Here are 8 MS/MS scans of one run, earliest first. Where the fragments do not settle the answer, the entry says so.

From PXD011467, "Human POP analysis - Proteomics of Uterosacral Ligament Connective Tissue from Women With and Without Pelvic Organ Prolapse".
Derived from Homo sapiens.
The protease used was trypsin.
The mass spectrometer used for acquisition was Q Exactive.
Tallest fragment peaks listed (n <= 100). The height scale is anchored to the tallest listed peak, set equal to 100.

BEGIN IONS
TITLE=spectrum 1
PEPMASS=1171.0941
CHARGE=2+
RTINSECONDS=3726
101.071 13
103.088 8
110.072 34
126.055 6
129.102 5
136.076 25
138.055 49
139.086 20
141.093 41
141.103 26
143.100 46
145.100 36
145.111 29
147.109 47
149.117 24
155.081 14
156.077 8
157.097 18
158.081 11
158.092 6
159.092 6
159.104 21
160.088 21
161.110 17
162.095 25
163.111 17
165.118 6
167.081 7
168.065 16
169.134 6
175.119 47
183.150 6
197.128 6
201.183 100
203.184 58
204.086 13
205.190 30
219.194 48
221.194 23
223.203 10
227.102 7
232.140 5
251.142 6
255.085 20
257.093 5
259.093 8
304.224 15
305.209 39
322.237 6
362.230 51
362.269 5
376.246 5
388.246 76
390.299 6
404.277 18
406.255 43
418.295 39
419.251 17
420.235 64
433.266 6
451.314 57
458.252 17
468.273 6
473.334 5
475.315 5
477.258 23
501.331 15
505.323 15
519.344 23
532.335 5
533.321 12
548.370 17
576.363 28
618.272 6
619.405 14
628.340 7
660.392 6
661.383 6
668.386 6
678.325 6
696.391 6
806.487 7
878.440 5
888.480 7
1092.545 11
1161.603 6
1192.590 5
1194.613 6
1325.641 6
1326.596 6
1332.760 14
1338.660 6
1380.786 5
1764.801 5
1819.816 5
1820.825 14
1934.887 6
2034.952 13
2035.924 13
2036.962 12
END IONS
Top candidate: [iTRAQ8plex]-TLGPSQEETGGVFLC[Carbamidomethyl]PWR with an M+3 precursor [85%]; or something unlisted [15%]
Monoisotopic mass: 2337.1730 Da
Share of listed intensity explained: 14%
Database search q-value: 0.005
Species: Homo sapiens
Measured neutral mass: 2340.174 Da (M+3 peak)
Assigned peaks: y1 175.119, y3 458.252, y4 618.272, y6 878.440, y10 1192.590, y16 1819.816, b1 406.255, b2 519.344, b3 576.363, y1-NH3 158.092, b2-H2O 501.331, a3 548.370, imm. Q 101.071, imm. W 159.092, y16 13C 1820.825

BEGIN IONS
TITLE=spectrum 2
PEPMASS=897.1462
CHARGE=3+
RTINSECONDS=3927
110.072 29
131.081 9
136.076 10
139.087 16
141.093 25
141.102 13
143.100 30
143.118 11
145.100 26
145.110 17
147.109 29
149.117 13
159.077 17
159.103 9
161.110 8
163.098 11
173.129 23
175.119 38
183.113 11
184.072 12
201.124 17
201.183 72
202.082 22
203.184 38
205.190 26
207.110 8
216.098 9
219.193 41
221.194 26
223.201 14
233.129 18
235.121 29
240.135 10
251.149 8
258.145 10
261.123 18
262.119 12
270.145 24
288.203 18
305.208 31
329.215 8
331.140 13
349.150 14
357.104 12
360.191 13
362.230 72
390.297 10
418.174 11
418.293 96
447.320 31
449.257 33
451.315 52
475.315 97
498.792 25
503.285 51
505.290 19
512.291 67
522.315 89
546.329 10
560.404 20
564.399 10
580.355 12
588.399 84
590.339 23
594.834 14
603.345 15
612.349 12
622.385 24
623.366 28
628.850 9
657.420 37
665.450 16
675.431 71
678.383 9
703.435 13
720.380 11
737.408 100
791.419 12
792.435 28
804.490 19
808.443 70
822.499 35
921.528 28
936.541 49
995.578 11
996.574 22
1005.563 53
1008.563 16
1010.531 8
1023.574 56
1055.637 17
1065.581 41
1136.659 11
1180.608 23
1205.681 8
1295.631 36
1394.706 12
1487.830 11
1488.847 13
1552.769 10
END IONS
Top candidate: [iTRAQ8plex]-LGLSFNSISAVDN[Deamidated]GSLANTPHLR with an M+1 precursor [90%]
Monoisotopic mass: 2687.4185 Da
Share of listed intensity explained: 57%
Species: Homo sapiens
Measured neutral mass: 2688.417 Da (M+1 peak)
Assigned peaks: y1 175.119, y2 288.203, y4 522.315, y5 623.366, y6 737.408, y7 808.443, y8 921.528, y9 1008.563, y10 1065.581, y11 1180.608, y12 1295.631, y13 1394.706, y15 1552.769, b1 418.293, b2 475.315, b3 588.399, b4 675.431, b5 822.499, b6 936.541, b7 1023.574, b8 1136.659, y4-NH3 505.290, y6-NH3 720.380, y7-NH3 791.419, b4-H2O 657.420, b5-H2O 804.490, b7-H2O 1005.563, b9-H2O 1205.681, a1 390.297, a2 447.320, a3 560.404, a7 995.578, int(SA-CO) 131.081, int(SA) 159.077, int(LS-CO) 173.129, int(LS-H2O) 183.113, int(NS-H2O) 184.072, int(LS) 201.124, int(NS) 202.082, int(NT) 216.098, int(PH) 235.121, int(GLS-H2O) 240.135, int(HL) 251.149, int(GLS) 258.145, int(FN) 262.119, int(SFN-H2O) 331.140, int(SFN) 349.150, imm. H 110.072, a7 13C 996.574

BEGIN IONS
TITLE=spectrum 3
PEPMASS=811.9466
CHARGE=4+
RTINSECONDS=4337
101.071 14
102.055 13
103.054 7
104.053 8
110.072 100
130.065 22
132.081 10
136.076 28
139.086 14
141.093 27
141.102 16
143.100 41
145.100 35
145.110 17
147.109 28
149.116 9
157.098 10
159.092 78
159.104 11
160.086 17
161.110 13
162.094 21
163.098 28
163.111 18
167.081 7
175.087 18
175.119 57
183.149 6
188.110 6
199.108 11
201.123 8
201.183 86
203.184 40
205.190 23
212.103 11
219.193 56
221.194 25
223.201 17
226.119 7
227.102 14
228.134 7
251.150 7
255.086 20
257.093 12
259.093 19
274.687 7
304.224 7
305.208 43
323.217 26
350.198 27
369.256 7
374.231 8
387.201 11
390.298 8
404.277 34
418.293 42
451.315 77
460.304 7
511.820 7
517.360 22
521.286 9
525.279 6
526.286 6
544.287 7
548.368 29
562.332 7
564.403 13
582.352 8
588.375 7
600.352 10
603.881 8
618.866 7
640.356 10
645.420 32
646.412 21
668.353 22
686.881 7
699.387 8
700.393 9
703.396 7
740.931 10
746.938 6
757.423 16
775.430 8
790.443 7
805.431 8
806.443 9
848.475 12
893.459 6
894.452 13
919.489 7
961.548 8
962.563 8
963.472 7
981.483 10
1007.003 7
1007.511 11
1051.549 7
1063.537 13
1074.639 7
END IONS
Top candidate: [iTRAQ8plex]-SEFPESWLWNVEDLK[iTRAQ8plex]EPPK[iTRAQ8plex] with an M+2 precursor [75%]; or something unlisted [25%]
Measured neutral mass: 3243.757 Da (M+2 peak)
Assigned peaks: y1 451.315, y2 548.368, y2++ 274.687, y3 645.420, y3++ 323.217, y5++ 603.881, b2 521.286, b3 668.353, b5 894.452, b6 981.483, b6-H2O 963.472, a3 640.356, imm. E 102.055, imm. W 159.092

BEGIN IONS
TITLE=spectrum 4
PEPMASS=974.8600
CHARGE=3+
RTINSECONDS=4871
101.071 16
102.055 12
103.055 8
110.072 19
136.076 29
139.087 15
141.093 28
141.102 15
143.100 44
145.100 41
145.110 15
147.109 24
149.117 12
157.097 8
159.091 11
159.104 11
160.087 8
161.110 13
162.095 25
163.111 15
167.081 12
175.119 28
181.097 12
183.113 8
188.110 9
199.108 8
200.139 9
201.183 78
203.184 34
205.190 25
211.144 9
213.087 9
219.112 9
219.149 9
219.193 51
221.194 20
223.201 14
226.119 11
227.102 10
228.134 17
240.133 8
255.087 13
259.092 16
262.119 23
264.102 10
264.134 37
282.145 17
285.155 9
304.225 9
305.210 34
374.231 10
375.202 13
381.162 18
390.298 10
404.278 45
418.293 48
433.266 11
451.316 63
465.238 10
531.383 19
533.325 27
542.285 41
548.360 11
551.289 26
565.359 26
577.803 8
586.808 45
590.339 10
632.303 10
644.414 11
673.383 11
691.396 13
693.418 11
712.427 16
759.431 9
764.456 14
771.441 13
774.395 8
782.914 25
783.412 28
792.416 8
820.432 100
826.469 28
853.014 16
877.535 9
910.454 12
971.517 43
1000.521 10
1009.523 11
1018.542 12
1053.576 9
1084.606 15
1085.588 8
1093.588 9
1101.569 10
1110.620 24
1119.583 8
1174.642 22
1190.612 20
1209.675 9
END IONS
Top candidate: [iTRAQ8plex]-VEGTEPTTAFNLFVGNLNFNK[iTRAQ8plex] with an M+2 precursor [95%]
Monoisotopic mass: 2919.5592 Da
Share of listed intensity explained: 27%
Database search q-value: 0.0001
Species: Homo sapiens
Measured neutral mass: 2921.558 Da (M+2 peak)
Assigned peaks: y1 451.316, y2 565.359, y3 712.427, y4 826.469, y7 1110.620, y8 1209.675, b1 404.278, b2 533.325, b3 590.339, b4 691.396, b5 820.432, b7 1018.542, b8 1119.583, b9 1190.612, y7-NH3 1093.588, b4-H2O 673.383, b7-H2O 1000.521, b8-H2O 1101.569, int(GNL) 285.155, int(FNL) 375.202, int(PTTAFN) 632.303, imm. E 102.055, tag ion 305.210

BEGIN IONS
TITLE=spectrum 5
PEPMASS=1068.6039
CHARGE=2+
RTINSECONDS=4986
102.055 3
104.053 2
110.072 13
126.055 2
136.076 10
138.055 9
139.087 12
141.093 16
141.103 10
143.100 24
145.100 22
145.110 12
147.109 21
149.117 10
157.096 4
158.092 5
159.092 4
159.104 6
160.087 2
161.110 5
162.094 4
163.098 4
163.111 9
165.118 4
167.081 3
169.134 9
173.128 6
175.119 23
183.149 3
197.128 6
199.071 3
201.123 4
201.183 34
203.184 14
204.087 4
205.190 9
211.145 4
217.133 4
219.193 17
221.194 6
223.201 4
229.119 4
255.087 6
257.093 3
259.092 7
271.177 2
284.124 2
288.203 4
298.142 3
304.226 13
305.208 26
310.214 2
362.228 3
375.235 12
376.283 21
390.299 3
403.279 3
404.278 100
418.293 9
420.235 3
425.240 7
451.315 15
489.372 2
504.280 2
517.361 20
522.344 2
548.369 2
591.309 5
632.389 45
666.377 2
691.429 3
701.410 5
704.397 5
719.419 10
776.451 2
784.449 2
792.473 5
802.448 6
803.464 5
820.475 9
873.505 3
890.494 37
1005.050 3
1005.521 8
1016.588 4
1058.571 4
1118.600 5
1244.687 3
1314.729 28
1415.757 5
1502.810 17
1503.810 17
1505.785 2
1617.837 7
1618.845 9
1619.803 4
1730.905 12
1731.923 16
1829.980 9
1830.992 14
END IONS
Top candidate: [iTRAQ8plex]-VLDSTPVLDSVLSESLR with an M+2 precursor [99%]
Monoisotopic mass: 2133.1836 Da
Share of listed intensity explained: 52%
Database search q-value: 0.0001
Species: Homo sapiens
Measured neutral mass: 2135.193 Da (M+2 peak)
Assigned peaks: y1 175.119, y2 288.203, y3 375.235, y4 504.280, y5 591.309, y6 704.397, y7 803.464, y8 890.494, y9 1005.521, y10 1118.600, y12 1314.729, y13 1415.757, y14 1502.810, y15 1617.837, y16 1730.905, b1 404.278, b2 517.361, b3 632.389, b4 719.419, b5 820.475, b7 1016.588, b9 1244.687, y1-NH3 158.092, y2-NH3 271.177, b4-H2O 701.410, b5-H2O 802.448, a1 376.283, a2 489.372, a4 691.429, a5 792.473, int(PV-CO) 169.134, int(LS-CO) 173.128, int(PV) 197.128, int(LS) 201.123, int(LD) 229.119, int(PVL) 310.214, int(PVLD) 425.240, imm. E 102.055, y14 13C 1503.810, y15 13C 1618.845, y16 13C 1731.923

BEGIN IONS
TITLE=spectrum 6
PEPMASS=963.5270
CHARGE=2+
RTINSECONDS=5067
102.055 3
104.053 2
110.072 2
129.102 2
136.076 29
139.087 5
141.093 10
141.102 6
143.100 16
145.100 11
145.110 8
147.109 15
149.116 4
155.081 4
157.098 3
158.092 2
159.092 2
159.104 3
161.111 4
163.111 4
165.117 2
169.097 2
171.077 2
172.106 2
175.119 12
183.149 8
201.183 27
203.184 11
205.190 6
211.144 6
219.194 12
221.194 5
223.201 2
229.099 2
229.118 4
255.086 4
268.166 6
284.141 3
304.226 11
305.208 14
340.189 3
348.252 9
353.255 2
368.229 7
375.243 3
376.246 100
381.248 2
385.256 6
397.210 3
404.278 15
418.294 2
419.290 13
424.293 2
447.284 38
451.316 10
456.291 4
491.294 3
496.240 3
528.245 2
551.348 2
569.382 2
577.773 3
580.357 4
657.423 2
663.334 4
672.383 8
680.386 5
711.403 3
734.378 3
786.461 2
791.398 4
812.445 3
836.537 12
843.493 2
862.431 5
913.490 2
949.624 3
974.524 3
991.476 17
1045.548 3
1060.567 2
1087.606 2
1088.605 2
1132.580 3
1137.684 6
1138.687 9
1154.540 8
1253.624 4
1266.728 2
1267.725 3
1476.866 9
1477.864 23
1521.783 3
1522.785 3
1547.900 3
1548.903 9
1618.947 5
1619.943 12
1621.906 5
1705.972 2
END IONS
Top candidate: [iTRAQ8plex]-VFEISPFEPWITR with an M+1 precursor [70%]; or something unlisted [30%]
Measured neutral mass: 1925.039 Da (M+1 peak)
Assigned peaks: y1 175.119, y5 672.383, y8 1045.548, y9 1132.580, y12 1521.783, b1 404.278, b2 551.348, b3 680.386, y1-NH3 158.092, imm. E 102.055, imm. W 159.092, y12 13C 1522.785

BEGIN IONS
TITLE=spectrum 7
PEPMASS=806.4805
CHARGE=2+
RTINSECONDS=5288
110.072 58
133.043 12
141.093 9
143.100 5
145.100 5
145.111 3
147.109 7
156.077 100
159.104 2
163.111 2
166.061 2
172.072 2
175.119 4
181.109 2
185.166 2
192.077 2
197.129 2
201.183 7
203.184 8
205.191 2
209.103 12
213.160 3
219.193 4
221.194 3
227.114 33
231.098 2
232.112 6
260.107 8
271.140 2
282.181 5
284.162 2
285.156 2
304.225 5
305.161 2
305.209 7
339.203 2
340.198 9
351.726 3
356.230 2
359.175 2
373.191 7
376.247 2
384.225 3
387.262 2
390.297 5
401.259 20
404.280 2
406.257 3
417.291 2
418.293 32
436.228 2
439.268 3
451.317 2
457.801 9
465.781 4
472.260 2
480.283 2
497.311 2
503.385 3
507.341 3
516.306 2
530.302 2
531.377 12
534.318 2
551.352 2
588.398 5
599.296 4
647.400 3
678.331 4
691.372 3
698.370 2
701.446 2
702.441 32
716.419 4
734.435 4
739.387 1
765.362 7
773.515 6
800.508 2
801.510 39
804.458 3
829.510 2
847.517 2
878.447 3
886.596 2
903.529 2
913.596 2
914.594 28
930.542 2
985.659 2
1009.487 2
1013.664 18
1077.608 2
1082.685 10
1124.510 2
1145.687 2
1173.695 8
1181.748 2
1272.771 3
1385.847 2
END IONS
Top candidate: [iTRAQ8plex]-LLGNVLVC[Carbamidomethyl]VLAH [99%]
Monoisotopic mass: 1610.9485 Da
Share of listed intensity explained: 68%
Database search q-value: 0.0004
Species: Homo sapiens
Measured neutral mass: 1610.946 Da
Assigned peaks: y1 156.077, y2 227.114, y3 340.198, y4 439.268, y5 599.296, y6 698.370, b1 418.293, b2 531.377, b3 588.398, b4 702.441, b5 801.510, b6 914.594, b7 1013.664, b8 1173.695, b9 1272.771, b10 1385.847, y2-H2O 209.103, a1 390.297, a2 503.385, a5 773.515, a6 886.596, int(GN) 172.072, int(VL-CO) 185.166, int(VL) 213.160, int(VC[Carbamidomethyl]-CO) 232.112, int(VC[Carbamidomethyl]) 260.107, int(GNV) 271.140, int(LGN) 285.156, int(VC[Carbamidomethyl]V) 359.175, int(LVC[Carbamidomethyl]) 373.191, int(LGNV) 384.225, int(VLVC[Carbamidomethyl]) 472.260, imm. H 110.072, imm. C(cam) 133.043

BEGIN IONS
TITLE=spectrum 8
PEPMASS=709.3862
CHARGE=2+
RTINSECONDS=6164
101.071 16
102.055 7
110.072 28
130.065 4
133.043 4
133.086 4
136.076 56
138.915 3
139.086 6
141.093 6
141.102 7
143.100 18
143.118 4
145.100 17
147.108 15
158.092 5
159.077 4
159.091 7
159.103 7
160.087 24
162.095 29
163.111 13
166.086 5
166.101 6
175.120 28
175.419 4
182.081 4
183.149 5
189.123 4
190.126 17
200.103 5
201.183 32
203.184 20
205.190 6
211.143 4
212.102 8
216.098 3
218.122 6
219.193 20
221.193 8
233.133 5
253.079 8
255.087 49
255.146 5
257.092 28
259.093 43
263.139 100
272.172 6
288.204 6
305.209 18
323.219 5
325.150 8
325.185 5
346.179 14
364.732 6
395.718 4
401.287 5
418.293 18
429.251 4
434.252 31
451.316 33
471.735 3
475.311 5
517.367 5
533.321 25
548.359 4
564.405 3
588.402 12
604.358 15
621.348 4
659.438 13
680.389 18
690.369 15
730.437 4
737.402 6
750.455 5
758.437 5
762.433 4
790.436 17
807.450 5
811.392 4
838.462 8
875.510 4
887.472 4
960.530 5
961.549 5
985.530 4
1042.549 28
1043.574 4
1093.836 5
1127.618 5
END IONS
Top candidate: [iTRAQ8plex]-EVFGTFGIPF [99%]
Monoisotopic mass: 1416.7596 Da
Share of listed intensity explained: 21%
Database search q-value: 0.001
Species: Homo sapiens
Measured neutral mass: 1416.758 Da
Assigned peaks: y1 166.086, y2 263.139, b1 434.252, b2 533.321, b3 680.389, b4 737.402, b5 838.462, b6 985.530, b7 1042.549, imm. E 102.055